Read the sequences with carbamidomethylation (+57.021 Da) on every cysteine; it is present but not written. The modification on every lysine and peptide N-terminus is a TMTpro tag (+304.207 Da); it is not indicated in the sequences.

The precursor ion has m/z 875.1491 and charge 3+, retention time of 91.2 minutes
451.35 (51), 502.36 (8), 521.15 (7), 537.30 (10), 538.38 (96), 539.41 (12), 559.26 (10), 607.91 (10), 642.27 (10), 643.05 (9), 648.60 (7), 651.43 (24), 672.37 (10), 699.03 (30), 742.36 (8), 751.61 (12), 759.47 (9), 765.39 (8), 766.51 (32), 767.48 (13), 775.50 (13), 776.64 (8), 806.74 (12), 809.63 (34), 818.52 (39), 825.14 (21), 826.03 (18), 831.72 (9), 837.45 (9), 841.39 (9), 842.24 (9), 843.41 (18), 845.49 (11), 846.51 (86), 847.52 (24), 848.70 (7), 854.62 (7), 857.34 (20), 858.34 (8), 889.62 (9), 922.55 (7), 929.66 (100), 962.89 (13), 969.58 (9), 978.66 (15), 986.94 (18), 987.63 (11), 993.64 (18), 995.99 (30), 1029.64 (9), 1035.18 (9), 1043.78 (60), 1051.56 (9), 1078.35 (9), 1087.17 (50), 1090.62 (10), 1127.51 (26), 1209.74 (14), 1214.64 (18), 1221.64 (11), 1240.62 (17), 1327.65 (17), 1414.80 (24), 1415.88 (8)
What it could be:
* AEDLLPEAASLSENLDISK | firm, 99%
Precursor error: +0.2 ppm
Protein match: Bridge-like lipid transfer protein family member 3B (BLTP3B, A0JNW5)
Location: 1049-1067
Residues the ladder does not order: A1-L5, P6-A9, S10-L11, N14-L15
Peak annotations:
451.35 51 y1
502.36 8 n/a
521.15 7 n/a
537.30 10 n/a
538.38 96 y2
539.41 12 y2 13C
559.26 10 n/a
607.91 10 b9++
642.27 10 n/a
643.05 9 n/a
648.60 7 n/a
651.43 24 y3
672.37 10 n/a
699.03 30 b11-H2O++
742.36 8 b12-H2O++
751.61 12 b12++
759.47 9 n/a
765.39 8 n/a
766.51 32 y4
767.48 13 y4 13C
775.50 13 n/a
776.64 8 n/a
806.74 12 n/a
809.63 34 n/a
818.52 39 a5
825.14 21 n/a
826.03 18 n/a
831.72 9 n/a
837.45 9 n/a
841.39 9 n/a
842.24 9 n/a
843.41 18 n/a
845.49 11 n/a
846.51 86 b5
847.52 24 b5 13C
848.70 7 n/a
854.62 7 n/a
857.34 20 n/a
858.34 8 n/a
889.62 9 y14++
922.55 7 n/a
929.66 100 b15++
962.89 13 n/a
969.58 9 n/a
978.66 15 n/a
986.94 18 b16++
987.63 11 n/a
993.64 18 y6
995.99 30 n/a
1029.64 9 n/a
1035.18 9 n/a
1043.78 60 b17++
1051.56 9 n/a
1078.35 9 n/a
1087.17 50 b18++
1090.62 10 n/a
1127.51 26 n/a
1209.74 14 y8
1214.64 18 b9
1221.64 11 n/a
1240.62 17 n/a
1327.65 17 n/a
1414.80 24 b11
1415.88 8 b11 13C

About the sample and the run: Source species: Homo sapiens. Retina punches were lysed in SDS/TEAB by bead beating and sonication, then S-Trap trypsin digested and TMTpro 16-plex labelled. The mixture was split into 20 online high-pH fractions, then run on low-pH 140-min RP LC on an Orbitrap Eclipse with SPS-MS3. Recorded for this sample: material: retina (macular punch inferior to fovea); mixed in multiplex: post-mortem interval 12 h and 18 h, 7 donors; fraction: high pH fraction 24% acetonitrile. Proteolysis: trypsin. The instrument in this experiment was Orbitrap Eclipse; ions were fragmented by CID. Fragment m/z values are accurate only to about 0.5.